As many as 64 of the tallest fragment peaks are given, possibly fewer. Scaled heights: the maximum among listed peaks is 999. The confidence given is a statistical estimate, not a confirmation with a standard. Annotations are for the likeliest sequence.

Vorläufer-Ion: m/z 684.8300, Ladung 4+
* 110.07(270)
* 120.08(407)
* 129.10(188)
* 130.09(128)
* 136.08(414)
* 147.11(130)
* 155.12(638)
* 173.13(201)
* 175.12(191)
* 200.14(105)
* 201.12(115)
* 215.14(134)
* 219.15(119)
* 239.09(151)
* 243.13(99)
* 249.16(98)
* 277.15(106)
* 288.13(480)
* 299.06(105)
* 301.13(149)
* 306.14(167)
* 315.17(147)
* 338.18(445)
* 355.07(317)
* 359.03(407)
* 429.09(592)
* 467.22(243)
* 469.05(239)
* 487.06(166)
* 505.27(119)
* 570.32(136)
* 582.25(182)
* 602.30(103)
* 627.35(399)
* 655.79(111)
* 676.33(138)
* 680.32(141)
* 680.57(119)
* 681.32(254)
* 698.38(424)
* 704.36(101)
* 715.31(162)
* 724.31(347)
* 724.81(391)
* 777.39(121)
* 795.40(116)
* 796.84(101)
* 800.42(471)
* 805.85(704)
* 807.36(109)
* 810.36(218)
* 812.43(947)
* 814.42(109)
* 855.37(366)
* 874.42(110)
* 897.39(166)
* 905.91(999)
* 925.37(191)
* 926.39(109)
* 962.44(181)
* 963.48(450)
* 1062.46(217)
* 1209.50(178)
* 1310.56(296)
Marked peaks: 110.07 (immonium H), 120.08 (immonium F), 136.08 (immonium Y), 173.13 (int. SL-CO), 175.12 (y1), 201.12 (int. SL), 215.14 (int. LT), 301.13 (int. YH), 315.17 (int. NSL), 338.18 (y2), 467.22 (y3), 582.25 (y4), 655.79 (y10^2), 680.32 (prec-H2O^4), 680.57 (prec-NH3^4), 681.32 (y5), 715.31 (y11-H2O^2), 724.31 (y11^2), 724.81 (y11^2 13C), 795.40 (b8-H2O), 796.84 (y12-H2O^2), 805.85 (y12^2), 810.36 (y6), 855.37 (y13^2), 897.39 (y14-NH3^2), 905.91 (y14^2), 962.44 (y15^2), 1062.46 (y8), 1209.50 (y9), 1310.56 (y10)
Putative peptide: (ac)-INSLTGANITVYHTFHDEVDEYR (prob. 99%)
Modifications: acetylation on the N-terminus; Molecular formula: C121H178N32O41; Precursor mass error: +3.0 ppm; Share of listed intensity explained: 49%; From protein: DNA-dependent metalloprotease SPRTN (SPRTN, Q9H040); Precursor neutral mass: 2735.291 Da; Order taken from the database: I1-N8, H16-D17

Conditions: The sample was taken from Homo sapiens. enzyme=trypsin. Acquired with HCD fragmentation.